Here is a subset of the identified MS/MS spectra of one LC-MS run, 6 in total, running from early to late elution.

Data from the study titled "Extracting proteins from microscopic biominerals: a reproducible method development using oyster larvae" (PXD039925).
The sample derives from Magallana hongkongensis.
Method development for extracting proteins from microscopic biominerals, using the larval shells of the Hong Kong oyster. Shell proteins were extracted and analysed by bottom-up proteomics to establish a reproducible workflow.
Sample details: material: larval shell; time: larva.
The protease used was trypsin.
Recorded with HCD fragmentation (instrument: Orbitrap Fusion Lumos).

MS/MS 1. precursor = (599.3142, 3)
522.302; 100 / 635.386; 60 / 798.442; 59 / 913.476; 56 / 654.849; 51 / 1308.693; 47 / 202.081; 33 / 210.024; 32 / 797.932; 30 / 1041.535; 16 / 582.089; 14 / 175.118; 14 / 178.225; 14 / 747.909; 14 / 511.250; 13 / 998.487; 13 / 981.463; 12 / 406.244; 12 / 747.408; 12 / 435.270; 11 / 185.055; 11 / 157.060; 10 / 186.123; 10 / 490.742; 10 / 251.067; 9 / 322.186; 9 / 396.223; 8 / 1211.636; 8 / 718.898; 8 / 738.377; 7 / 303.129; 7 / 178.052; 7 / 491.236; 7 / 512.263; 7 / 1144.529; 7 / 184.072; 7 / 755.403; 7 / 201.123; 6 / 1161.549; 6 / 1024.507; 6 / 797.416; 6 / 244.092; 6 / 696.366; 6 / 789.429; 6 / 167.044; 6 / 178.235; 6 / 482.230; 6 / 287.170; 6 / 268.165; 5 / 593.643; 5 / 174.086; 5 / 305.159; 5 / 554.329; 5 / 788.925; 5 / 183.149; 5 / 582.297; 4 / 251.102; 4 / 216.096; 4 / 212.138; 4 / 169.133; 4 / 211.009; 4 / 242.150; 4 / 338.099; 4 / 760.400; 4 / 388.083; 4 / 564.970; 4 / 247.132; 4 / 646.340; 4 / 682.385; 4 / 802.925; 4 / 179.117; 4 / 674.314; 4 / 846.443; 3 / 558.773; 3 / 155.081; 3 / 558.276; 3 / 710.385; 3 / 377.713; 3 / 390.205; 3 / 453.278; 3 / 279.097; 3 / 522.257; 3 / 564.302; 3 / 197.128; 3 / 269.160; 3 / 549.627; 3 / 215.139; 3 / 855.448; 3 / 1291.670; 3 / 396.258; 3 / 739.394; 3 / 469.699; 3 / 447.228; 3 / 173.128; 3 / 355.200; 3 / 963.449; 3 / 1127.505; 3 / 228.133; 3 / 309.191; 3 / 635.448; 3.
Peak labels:
175.118	y1 +R
322.186	y2 +F
435.270	y3 +L
522.302	y4 +S
635.386	y5 +I
798.442	y6 +Y
913.476	y7 +D
1041.535	y8 +Q
1211.636	y10 +GL
1308.693	y11 +P
654.849	y11(2+)
718.898	y12(2+) +K
747.408	y13(2+) +G
797.932	y14(2+) +T
202.081	b2 +SN
303.129	b3 +T
755.403	b8
998.487	b10 +QD
1161.549	b11 +Y
305.159	y2-17
309.191	y5-18(2+)
1024.507	y8-17
512.263	y8-18(2+)
1291.670	y11-17
646.340	y11-17(2+)
710.385	y12-17(2+)
788.925	y14-18(2+)
846.443	y15-17(2+)
184.072	b2-18
185.055	b2-17
738.377	b8-17
981.463	b10-17
490.742	b10-18(2+)
491.236	b10-17(2+)
1144.529	b11-17
174.086	a2
593.643	p-17(3+)
155.081	int(PG)
173.128	int(IS-28)
186.123	int(GK)
201.123	int(IS)
216.096	int(NT)
242.150	int(LQ)
244.092	int(QD)
251.102	int(DY-28)
268.165	int(PGL)
269.160	int(TGK-18)
279.097	int(DY)
287.170	int(TGK)
396.223	int(PGLQ)
396.258	int(KPGL)
511.250	int(PGLQD)
674.314	int(PGLQDY)
747.909	y13(2+) iso1
789.429	y14-18(2+) iso1
Best candidate: SNTGKPGLQDYISLFR (near certain)
PTMs: none | Molecular formula: C80H126N22O25 | Backbone bonds with an ion: 13 of 15

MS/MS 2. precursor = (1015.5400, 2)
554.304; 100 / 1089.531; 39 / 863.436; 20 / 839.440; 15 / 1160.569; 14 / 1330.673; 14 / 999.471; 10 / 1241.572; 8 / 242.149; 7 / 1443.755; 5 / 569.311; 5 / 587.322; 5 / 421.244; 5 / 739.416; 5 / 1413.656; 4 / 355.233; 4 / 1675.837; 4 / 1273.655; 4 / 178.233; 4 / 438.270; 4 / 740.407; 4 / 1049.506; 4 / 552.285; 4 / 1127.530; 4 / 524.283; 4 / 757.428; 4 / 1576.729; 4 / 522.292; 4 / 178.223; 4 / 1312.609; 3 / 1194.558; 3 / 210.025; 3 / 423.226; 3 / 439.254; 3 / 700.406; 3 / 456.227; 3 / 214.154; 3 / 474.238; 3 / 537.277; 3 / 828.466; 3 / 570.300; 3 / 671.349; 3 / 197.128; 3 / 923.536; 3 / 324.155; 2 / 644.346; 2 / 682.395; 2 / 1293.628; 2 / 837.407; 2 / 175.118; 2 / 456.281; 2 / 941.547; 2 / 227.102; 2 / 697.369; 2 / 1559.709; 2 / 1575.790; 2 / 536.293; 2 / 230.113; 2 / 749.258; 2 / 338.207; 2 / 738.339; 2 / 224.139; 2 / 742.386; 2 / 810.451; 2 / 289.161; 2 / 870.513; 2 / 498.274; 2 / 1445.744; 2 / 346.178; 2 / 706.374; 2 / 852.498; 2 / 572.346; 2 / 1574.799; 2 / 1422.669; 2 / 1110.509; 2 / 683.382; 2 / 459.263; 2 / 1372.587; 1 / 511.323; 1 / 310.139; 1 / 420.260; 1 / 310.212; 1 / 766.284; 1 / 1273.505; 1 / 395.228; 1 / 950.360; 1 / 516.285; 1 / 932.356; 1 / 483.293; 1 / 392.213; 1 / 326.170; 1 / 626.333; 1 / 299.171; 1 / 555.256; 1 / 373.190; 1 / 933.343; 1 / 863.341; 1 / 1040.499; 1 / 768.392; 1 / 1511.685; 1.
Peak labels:
175.118	y1 +R
289.161	y3 +GG
554.304	y6 +PPA
863.436	y9 +PPD
1089.531	y11 +PE
1160.569	y12 +A
1273.655	y13 +L
1330.673	y14 +G
1443.755	y15 +L
1574.799	y16 +M
1675.837	y17 +T
242.149	b2 +QL
355.233	b3 +I
456.281	b4 +T
587.322	b5 +M
700.406	b6 +L
757.428	b7 +G
870.513	b8 +L
941.547	b9 +A
537.277	y6-17
224.139	b2-18
338.207	b3-17
438.270	b4-18
439.254	b4-17
569.311	b5-18
570.300	b5-17
682.395	b6-18
683.382	b6-17
739.416	b7-18
740.407	b7-17
852.498	b8-18
923.536	b9-18
214.154	a2
227.102	int(PE)
310.139	int(PPD)
324.155	int(PEP)
346.178	int(ITM)
459.263	int(LITM)
1575.790	y16 iso1
Best candidate: QLITMLGLAPEPPDPPAGGR (near certain)
PTMs: none | Molecular formula: C90H148N24O27S | Backbone bonds with an ion: 12 of 19

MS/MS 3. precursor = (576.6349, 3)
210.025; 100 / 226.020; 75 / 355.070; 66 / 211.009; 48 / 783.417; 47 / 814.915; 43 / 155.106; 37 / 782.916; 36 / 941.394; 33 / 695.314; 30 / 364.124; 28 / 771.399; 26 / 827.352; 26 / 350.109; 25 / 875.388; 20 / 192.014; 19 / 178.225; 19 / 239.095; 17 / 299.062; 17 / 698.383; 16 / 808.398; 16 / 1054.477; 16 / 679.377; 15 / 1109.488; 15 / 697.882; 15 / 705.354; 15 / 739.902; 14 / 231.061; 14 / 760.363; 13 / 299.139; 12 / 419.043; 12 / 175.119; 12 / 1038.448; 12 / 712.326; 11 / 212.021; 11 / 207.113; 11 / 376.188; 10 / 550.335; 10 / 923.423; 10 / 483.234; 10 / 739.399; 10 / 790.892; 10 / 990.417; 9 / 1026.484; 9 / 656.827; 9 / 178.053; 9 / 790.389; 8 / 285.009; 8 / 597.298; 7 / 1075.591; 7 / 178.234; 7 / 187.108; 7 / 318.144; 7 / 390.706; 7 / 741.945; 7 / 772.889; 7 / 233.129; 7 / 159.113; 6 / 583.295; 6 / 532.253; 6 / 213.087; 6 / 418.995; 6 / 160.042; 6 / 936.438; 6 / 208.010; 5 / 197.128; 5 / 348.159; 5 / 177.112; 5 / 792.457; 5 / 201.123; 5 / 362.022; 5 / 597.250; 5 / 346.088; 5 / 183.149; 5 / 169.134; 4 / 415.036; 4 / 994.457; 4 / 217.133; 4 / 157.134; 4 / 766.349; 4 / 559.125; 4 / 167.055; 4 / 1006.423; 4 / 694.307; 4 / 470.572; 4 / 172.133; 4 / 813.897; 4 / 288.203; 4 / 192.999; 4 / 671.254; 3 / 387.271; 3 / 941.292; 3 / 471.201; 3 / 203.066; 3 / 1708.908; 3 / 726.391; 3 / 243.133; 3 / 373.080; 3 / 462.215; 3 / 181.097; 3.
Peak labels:
175.119	y1 +R
288.203	y2 +I
387.271	y3 +V
550.335	y4 +Y
679.377	y5 +E
792.457	y6 +I
1075.591	y8 +PW
697.882	y10(2+) +YR
771.399	y11(2+) +M[Oxidation]
814.915	y12(2+) +S
187.108	b2 +VS
936.438	b7
739.399	y11-64(2+)
782.916	y12-64(2+)
159.113	a2
698.383	y10(2+) iso1
739.902	y11-64(2+) iso1
783.417	y12-64(2+) iso1
Best candidate: VSM[Oxidation]YRPWIEYVIR (very likely)
PTMs: oxidation on M3 | Molecular formula: C81H122N20O20S | Backbone bonds with an ion: 10 of 12

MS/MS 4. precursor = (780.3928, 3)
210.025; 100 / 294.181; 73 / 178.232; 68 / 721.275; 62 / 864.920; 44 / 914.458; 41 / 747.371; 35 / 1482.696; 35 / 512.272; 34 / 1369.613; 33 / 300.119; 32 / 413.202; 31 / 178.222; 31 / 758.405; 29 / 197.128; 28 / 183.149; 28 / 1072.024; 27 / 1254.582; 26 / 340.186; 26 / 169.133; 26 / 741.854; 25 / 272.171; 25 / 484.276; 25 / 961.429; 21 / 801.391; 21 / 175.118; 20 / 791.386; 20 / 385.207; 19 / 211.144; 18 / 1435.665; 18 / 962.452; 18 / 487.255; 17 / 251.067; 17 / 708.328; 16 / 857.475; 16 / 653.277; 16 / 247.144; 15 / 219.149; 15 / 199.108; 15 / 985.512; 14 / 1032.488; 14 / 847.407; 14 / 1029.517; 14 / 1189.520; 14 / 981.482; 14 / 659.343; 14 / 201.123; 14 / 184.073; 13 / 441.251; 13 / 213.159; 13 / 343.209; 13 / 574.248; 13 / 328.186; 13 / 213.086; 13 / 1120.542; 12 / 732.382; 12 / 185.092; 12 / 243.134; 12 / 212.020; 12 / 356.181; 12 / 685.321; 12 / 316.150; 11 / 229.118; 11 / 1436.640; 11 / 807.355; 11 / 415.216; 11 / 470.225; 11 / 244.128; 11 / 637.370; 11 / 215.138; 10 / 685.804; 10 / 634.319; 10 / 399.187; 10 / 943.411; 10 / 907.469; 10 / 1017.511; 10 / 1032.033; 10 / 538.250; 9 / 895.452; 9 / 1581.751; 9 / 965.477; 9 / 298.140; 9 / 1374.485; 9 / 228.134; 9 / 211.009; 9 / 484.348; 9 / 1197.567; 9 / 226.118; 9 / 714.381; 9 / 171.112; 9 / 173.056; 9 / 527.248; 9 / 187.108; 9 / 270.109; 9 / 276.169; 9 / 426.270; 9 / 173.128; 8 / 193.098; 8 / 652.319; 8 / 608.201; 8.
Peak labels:
294.181	y2 +FK
538.250	y4 +ED
653.277	y5 +D
981.482	y8 +SLK
1197.567	y10 +SE
1254.582	y11 +G
1369.613	y12 +D
1482.696	y13 +L
741.854	y13(2+)
1581.751	y14 +V
791.386	y14(2+)
864.920	y15(2+) +F
914.458	y16(2+) +V
1072.024	y19(2+) +SDI
1120.542	y20(2+) +P
747.371	y20(3+)
197.128	b2 +VP
399.187	b4 +SD
512.272	b5 +I
758.405	b7 +VF
857.475	b8 +V
276.169	y2-18
169.133	a2
484.276	a5
298.140	int(SDI-18)
300.119	int(PSD)
316.150	int(SDI)
328.186	int(DIV)
385.207	int(VLDG)
413.202	int(PSDI)
415.216	int(SDIV)
659.343	int(PSDIVF)
Best candidate: VPSDIVFVLDGSESLKDEDFK (near certain)
PTMs: none | Molecular formula: C105H163N23O37 | Backbone bonds with an ion: 14 of 20

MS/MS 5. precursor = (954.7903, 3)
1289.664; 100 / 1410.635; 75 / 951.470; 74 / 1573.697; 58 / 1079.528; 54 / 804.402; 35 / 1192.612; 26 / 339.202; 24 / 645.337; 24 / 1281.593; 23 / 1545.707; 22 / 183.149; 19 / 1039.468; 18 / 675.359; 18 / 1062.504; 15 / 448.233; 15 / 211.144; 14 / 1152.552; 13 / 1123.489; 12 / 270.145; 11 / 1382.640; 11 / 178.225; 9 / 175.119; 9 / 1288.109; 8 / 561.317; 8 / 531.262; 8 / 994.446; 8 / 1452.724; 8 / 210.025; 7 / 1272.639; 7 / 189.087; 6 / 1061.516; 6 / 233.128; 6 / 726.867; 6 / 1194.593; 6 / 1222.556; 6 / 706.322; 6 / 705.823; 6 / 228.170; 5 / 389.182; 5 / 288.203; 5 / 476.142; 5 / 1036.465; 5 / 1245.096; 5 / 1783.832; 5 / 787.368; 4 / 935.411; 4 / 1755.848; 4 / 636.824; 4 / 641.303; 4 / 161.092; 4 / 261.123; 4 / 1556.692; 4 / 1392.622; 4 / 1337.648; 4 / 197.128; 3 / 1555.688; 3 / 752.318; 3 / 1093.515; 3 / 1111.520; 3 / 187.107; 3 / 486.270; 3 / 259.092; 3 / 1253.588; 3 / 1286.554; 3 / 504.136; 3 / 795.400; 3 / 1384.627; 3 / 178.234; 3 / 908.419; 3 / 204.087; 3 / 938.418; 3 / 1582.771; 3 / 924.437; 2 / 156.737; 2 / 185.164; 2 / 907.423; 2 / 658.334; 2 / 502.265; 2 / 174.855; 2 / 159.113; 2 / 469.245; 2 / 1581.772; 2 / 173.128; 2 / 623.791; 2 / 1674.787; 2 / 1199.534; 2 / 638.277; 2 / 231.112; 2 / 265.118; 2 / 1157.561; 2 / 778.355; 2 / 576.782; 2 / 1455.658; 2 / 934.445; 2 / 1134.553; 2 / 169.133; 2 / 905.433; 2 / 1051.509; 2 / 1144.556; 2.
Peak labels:
175.119	y1 +R
288.203	y2 +L
448.233	y3 +C[Carbamidomethyl]
561.317	y4 +L
675.359	y5 +N
804.402	y6 +E
951.470	y7 +F
1079.528	y8 +Q
1192.612	y9 +L
1289.664	y10 +P
645.337	y10(2+)
1452.724	y11 +Y
726.867	y11(2+)
1581.772	y12 +E
1337.648	y21(2+)
189.087	b2 +TS
795.400	b7
924.437	b8 +E
1039.468	b9 +D
1152.552	b10 +L
576.782	b10(2+)
1281.593	b11 +E
641.303	b11(2+)
1410.635	b12 +E
705.823	b12(2+)
1573.697	b13 +Y
1783.832	b15 +PL
658.334	y5-17
934.445	y7-17
1061.516	y8-18
1062.504	y8-17
531.262	y8-18(2+)
1272.639	y10-17
636.824	y10-17(2+)
270.145	b3-18
1392.622	b12-18
1555.688	b13-18
778.355	b13-18(2+)
161.092	a2
1382.640	a12
1545.707	a13
1755.848	a15
159.113	int(SV-28)
183.149	int(PL-28)
187.107	int(SV)
211.144	int(PL)
233.128	int(YP-28)
259.092	int(EE)
261.123	int(YP)
265.118	int(TY)
339.202	int(PLQ)
486.270	int(PLQF)
502.265	int(YPLQ)
706.322	b12(2+) iso1
1556.692	b13-18 iso1
1582.771	y12 iso1
Best candidate: TSVSTYREDLEEYPLQFENLC[Carbamidomethyl]LR (near certain)
PTMs: carbamidomethylation on C21 | Molecular formula: C125H192N32O43S | Backbone bonds with an ion: 17 of 22

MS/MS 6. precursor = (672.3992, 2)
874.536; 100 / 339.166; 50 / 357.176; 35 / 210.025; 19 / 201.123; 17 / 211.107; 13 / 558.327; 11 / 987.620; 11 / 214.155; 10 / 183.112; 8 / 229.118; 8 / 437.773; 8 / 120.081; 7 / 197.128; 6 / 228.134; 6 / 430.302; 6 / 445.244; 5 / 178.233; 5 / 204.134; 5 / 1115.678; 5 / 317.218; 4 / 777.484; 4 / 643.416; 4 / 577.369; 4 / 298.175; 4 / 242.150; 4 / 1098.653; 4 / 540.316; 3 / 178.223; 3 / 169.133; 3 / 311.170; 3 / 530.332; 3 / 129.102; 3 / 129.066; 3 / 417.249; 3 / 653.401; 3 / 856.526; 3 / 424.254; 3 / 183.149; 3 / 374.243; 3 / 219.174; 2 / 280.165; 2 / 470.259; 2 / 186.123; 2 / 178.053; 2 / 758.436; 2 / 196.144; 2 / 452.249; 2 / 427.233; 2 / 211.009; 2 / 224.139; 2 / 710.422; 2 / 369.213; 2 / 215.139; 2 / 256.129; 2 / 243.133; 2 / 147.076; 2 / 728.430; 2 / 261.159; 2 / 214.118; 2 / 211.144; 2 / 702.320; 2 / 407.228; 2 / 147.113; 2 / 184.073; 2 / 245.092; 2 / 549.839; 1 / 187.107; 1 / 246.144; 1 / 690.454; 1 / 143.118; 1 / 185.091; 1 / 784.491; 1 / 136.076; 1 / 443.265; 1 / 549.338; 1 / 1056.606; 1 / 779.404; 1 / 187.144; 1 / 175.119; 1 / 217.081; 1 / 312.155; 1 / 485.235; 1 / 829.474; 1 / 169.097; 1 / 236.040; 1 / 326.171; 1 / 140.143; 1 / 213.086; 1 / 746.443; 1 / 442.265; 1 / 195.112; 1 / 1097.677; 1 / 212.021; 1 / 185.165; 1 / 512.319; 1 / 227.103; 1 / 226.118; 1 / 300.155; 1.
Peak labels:
147.113	y1 +K
204.134	y2 +G
317.218	y3 +L
430.302	y4 +L
577.369	y5 +F
690.454	y6 +L
777.484	y7 +S
874.536	y8 +P
437.773	y8(2+)
987.620	y9 +I
1115.678	y10 +Q
229.118	b2 +EV
357.176	b3 +Q
470.259	b4 +I
129.102	y1-18
186.123	y2-18
187.107	y2-17
856.526	y8-18
1097.677	y10-18
1098.653	y10-17
549.338	y10-18(2+)
211.107	b2-18
339.166	b3-18
452.249	b4-18
201.123	a2
442.265	a4
183.149	int(IP-28)
185.091	int(PS)
211.144	int(IP)
214.155	int(QI-28)
228.134	int(VQ)
242.150	int(QI)
261.159	int(LF)
280.165	int(IPS-18)
298.175	int(IPS)
374.243	int(LFL)
445.244	int(PSLF)
558.327	int(PSLFL)
120.081	imm. F
549.839	y10-18(2+) iso1
Best candidate: EVQIPSLFLLGK (near certain)
PTMs: none | Molecular formula: C64H106N14O17 | Backbone bonds with an ion: 10 of 11